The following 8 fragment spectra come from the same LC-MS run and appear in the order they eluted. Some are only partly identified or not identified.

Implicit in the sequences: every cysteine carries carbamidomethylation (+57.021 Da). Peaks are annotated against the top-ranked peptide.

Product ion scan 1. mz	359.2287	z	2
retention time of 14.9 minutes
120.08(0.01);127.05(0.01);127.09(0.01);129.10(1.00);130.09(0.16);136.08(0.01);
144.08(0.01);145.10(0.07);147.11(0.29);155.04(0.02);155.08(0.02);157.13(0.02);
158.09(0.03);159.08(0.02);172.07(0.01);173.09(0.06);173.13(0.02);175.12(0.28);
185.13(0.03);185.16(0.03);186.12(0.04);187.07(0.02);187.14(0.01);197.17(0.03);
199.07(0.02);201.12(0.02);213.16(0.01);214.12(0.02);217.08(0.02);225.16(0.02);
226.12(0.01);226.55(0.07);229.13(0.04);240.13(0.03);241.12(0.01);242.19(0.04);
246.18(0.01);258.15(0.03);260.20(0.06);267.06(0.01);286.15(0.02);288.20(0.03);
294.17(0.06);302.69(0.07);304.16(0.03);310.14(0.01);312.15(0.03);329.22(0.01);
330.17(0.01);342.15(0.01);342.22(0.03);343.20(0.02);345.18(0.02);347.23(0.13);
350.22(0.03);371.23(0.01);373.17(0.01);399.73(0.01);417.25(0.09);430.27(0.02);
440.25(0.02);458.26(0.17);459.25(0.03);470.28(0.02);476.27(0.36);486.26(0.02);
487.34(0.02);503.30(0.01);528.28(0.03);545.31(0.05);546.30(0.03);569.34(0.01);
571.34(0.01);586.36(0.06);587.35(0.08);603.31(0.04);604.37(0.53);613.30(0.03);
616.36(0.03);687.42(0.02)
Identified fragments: nothing assigned
Sequence: no peptide assigned
Neutral mass: 716.443 Da

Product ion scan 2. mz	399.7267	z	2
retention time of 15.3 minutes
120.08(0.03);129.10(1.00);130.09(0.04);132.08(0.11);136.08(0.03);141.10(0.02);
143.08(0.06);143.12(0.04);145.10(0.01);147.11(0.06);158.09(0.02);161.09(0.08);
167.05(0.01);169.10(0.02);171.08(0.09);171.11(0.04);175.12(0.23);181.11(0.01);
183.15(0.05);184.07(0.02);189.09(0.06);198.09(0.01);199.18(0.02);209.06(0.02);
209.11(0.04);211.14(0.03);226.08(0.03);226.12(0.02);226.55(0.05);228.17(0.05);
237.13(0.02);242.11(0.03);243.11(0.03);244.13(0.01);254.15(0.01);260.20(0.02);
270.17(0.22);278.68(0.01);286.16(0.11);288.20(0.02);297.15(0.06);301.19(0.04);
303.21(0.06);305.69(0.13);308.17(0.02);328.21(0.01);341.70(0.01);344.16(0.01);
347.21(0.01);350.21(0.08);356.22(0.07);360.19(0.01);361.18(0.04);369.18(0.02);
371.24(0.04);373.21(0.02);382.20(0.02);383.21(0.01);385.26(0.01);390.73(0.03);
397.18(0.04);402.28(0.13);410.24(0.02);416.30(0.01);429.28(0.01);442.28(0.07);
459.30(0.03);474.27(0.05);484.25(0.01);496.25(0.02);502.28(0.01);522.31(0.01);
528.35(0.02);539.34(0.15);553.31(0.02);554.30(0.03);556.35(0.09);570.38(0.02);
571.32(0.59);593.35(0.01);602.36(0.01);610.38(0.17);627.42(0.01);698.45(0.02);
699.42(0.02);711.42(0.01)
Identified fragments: nothing assigned
Sequence: not identified
Neutral mass: 797.439 Da

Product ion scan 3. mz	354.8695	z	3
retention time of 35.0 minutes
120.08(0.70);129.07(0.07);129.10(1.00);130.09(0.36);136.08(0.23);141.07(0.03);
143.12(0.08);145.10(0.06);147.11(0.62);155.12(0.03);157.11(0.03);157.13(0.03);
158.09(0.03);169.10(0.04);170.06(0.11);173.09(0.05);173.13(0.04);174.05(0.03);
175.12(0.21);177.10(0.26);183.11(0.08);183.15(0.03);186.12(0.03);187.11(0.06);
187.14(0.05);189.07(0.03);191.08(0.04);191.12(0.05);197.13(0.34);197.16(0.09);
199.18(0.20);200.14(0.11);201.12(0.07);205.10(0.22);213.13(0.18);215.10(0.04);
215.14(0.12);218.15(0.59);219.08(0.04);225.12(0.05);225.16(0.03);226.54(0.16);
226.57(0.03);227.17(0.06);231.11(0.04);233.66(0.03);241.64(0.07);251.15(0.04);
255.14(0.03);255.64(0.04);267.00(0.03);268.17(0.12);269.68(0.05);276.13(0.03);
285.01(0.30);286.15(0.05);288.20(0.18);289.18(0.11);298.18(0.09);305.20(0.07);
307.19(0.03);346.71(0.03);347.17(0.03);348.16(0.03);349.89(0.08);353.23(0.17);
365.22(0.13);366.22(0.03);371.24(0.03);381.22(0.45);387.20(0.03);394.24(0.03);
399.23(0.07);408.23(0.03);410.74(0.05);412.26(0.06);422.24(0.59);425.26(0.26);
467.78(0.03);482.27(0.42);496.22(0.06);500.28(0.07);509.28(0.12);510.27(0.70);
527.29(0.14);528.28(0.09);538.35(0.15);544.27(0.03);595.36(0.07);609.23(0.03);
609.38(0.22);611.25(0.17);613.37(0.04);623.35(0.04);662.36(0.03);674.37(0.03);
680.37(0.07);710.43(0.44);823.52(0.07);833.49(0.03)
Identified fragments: nothing assigned
Sequence: not identified
Neutral mass: 1061.587 Da

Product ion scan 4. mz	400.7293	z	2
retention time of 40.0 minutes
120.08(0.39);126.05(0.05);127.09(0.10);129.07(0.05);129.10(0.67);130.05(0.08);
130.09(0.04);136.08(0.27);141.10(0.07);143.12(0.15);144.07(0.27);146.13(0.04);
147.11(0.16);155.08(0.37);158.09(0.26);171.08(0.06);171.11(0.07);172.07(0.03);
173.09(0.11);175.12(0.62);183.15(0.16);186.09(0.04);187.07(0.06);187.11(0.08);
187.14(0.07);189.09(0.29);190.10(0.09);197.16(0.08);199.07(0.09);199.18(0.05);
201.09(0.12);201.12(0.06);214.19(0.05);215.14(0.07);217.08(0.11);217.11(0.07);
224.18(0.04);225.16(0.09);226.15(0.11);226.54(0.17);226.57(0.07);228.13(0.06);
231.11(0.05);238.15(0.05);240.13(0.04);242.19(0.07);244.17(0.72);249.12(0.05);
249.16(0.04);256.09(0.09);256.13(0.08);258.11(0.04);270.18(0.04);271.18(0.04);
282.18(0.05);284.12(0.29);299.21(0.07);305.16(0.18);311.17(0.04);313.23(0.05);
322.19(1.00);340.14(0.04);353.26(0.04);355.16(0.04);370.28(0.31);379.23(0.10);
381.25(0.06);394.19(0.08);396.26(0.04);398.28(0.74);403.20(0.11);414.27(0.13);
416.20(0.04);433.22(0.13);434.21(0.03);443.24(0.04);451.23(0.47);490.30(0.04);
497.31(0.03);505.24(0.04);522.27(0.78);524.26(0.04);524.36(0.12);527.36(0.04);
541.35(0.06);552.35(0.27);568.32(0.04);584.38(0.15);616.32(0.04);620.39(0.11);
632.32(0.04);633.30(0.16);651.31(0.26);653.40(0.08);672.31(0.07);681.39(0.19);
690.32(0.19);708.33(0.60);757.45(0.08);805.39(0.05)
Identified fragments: 147.11 (y1 +K), 244.17 (y2 +P), 414.27 (y4 +GI), 527.36 (y5 +I), 584.38 (y6 +G), 217.08 (b2 +DT), 129.10 (y1-H2O), 130.09 (y1-NH3), 226.15 (y2-H2O), 396.26 (y4-H2O), 199.07 (b2-H2O), 256.09 (b3-H2O), 189.09 (a2)
Sequence: DTGIGIPK (0.85)
Molecular formula: C35H61N9O12 | Calculated mass: 799.4440 Da | Share of listed intensity explained: 18% | Taxon: Fervidobacterium pennivorans | Neutral mass: 799.444 Da
Further peaks fit a co-eluting peptide: KLGVPGEAEFR, 3+, precursor 401.56. Ions: 175.12 (y1), 242.19 (b2), 299.21 (b3), 322.19 (y2), 398.28 (b4), 451.23 (y3), 522.27 (y4), 552.35 (b6), 651.31 (y5), 681.39 (b7), 708.33 (y6), 805.39 (y7)

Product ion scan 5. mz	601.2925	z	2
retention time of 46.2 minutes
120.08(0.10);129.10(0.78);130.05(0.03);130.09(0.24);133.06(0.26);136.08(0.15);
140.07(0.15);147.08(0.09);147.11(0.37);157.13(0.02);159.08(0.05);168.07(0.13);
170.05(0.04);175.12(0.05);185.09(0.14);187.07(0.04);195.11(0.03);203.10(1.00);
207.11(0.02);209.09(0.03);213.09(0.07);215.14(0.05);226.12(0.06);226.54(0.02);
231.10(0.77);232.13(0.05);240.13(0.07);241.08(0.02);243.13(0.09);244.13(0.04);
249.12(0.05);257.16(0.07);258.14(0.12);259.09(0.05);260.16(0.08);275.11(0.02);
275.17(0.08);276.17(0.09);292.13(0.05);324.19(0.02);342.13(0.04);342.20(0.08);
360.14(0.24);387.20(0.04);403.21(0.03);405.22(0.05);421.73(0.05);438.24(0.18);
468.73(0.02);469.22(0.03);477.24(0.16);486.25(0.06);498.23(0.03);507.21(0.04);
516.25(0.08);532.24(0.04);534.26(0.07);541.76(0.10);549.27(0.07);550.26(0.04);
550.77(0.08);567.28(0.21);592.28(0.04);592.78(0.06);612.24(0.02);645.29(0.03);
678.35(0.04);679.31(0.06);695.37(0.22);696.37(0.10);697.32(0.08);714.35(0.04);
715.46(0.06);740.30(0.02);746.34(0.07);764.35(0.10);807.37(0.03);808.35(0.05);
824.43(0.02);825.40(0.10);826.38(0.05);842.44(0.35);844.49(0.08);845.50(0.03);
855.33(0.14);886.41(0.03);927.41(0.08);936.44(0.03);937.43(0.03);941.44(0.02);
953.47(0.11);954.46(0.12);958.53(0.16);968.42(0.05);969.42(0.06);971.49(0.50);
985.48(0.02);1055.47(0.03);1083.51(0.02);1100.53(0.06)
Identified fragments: 147.11 (y1 +K), 567.28 (y4 +QYE), 258.14 (b2 +EK), 405.22 (b3 +F), 534.26 (b4 +E), 1055.47 (b8), 129.10 (y1-H2O), 130.09 (y1-NH3), 549.27 (y4-H2O), 927.41 (y7-NH3), 240.13 (b2-H2O), 387.20 (b3-H2O), 516.25 (b4-H2O), 746.34 (b6-NH3), 592.28 (parent-H2O^2), 592.78 (parent-NH3^2), 120.08 (imm(F)), 136.08 (imm(Y))
Sequence: EKFETQYEK (0.65)
Neutral mass: 1200.570 Da

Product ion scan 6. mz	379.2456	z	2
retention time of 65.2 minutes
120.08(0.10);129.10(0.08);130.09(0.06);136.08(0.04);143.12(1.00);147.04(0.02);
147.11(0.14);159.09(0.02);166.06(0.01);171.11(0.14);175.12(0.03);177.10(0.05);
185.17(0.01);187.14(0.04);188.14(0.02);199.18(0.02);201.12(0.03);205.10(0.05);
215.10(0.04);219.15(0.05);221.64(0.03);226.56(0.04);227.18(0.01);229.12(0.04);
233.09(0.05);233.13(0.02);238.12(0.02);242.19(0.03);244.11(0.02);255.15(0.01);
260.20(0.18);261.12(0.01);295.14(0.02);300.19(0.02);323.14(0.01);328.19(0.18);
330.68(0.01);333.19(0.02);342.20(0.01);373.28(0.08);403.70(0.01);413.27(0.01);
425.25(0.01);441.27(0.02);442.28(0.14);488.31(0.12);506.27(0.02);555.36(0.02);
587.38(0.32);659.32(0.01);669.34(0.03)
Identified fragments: 147.11 (y1 +K), 260.20 (y2 +L), 373.28 (y3 +I), 488.31 (y4 +D), 587.38 (y5 +V), 171.11 (b2 +GI), 129.10 (y1-H2O), 130.09 (y1-NH3), 143.12 (a2), 242.19 (a3), 199.18 (int. IL-CO), 201.12 (int. DI-CO), 215.10 (int. VD), 227.18 (int. IL), 229.12 (int. DI), 328.19 (int. IVD), 342.20 (int. DIL), 441.27 (int. IVDI)
Sequence: GIVDILK (0.90)
Molecular formula: C35H64N8O10 | Calculated mass: 756.4745 Da | Share of listed intensity explained: 72% | Taxon: Fervidobacterium pennivorans | Neutral mass: 756.477 Da

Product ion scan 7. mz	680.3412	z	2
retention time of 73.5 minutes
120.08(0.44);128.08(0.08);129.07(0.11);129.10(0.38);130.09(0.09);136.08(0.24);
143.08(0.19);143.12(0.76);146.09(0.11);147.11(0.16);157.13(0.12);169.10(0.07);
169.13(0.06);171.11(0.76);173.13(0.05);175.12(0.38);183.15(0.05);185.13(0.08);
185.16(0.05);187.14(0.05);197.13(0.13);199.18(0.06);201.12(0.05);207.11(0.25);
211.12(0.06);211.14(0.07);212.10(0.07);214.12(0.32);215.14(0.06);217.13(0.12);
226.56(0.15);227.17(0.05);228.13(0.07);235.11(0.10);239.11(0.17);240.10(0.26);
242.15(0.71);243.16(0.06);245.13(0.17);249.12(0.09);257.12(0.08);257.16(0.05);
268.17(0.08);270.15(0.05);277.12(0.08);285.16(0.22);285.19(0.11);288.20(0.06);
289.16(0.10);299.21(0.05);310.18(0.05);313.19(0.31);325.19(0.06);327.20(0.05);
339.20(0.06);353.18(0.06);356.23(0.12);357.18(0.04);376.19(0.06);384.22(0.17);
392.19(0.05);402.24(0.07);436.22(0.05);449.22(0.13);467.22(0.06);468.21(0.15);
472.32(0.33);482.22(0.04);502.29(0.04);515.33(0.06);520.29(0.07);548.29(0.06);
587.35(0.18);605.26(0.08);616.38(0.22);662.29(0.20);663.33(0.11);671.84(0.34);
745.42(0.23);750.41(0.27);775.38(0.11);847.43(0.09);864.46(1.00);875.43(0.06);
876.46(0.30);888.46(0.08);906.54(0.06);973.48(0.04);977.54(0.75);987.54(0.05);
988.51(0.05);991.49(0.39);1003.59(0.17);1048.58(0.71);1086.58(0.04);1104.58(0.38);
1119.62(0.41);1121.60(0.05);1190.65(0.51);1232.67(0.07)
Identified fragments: nothing assigned
Sequence: none found
Neutral mass: 1358.668 Da
Seems to contain ions of: AVAAAINYDALIR, 2+, precursor 680.88. Ions: 171.11 (b2), 175.12 (y1), 242.15 (b3), 288.20 (y2), 313.19 (b4), 384.22 (b5), 472.32 (y4), 587.35 (y5), 750.41 (y6), 864.46 (y7), 977.54 (y8), 1048.58 (y9), 1119.62 (y10), 1190.65 (y11)

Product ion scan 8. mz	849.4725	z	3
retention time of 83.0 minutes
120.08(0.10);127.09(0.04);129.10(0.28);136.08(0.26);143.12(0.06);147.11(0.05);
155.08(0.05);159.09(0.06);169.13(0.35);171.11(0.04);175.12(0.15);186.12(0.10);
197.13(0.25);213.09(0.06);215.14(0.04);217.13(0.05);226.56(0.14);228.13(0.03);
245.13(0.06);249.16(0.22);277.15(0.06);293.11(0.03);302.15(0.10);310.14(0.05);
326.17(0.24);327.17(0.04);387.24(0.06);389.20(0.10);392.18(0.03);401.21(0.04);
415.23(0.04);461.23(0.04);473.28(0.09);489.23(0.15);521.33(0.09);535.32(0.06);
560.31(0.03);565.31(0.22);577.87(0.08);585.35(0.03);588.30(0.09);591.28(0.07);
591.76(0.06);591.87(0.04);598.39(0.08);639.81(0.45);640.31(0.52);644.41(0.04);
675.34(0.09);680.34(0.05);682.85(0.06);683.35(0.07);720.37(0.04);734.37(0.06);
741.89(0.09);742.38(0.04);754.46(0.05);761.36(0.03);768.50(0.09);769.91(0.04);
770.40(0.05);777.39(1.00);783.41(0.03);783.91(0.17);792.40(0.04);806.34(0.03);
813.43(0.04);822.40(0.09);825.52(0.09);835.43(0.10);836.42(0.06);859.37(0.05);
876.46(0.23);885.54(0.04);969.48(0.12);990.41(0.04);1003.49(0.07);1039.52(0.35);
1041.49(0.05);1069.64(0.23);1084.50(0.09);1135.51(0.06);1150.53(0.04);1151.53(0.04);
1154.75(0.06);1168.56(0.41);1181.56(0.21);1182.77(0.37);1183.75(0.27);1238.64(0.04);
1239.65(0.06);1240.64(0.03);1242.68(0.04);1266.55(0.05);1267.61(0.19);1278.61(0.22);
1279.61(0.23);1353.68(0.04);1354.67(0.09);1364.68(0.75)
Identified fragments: nothing assigned
Sequence: no reliable match
Neutral mass: 2545.396 Da
Seems to contain ions of: YIGSGKWDGNGMPPDFFSDINAR, 3+, precursor 848.73. Ions: 175.12 (y1), 277.15 (b2), 473.28 (y4), 675.34 (y6), 792.40 (b7), 969.48 (y8), 1135.51 (b11), 1181.56 (y10), 1266.55 (b12), 1278.61 (y11)

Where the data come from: The sample is from Fervidobacterium pennivorans DSM 9078. Recorded for this sample: strain: DSM 9078; genome: CP003260. Digestion: trypsin. Instrument for these spectra: Orbitrap Exploris 480.